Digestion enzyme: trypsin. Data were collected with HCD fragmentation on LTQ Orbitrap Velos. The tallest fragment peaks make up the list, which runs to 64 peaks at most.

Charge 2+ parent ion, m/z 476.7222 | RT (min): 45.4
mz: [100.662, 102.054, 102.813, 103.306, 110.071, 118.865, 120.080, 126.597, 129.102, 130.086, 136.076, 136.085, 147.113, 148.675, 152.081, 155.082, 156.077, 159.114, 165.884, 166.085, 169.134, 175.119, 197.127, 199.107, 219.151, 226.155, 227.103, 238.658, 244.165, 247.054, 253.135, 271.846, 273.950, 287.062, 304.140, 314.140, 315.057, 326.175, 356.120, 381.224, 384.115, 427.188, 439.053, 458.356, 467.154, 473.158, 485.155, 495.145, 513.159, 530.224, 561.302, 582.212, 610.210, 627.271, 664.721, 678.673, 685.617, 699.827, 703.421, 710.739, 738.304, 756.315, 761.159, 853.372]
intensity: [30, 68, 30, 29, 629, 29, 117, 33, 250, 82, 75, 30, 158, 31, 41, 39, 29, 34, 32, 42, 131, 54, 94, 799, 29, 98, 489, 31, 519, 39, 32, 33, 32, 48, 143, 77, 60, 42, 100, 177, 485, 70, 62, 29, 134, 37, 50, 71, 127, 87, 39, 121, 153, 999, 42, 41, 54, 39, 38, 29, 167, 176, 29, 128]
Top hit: VPEPC(mmts)HPK (very high)
Modifications: methylthio (MMTS) blocking on C5; Chemical formula: C41H65N11O11S2; Theoretical neutral mass: 951.4306 Da; Share of listed intensity explained: 75%; Neutral mass: 951.430 Da
What each peak is: 102.054: immonium E | 110.071: immonium H | 129.102: y1-H2O | 130.086: y1-NH3 | 147.113: y1 | 169.134: a2 | 197.127: b2 | 199.107: int(PE-CO) | 226.155: y2-H2O | 227.103: int(PE) | 244.165: y2 | 287.062: int(C(mmts)H) | 314.140: y5++ | 381.224: y3 | 384.115: int(PC(mmts)H) | 427.188: y7++ | 513.159: int(EPC(mmts)H) | 530.224: y4 | 610.210: int(PEPC(mmts)H) | 627.271: y5 | 738.304: y6-H2O | 756.315: y6 | 853.372: y7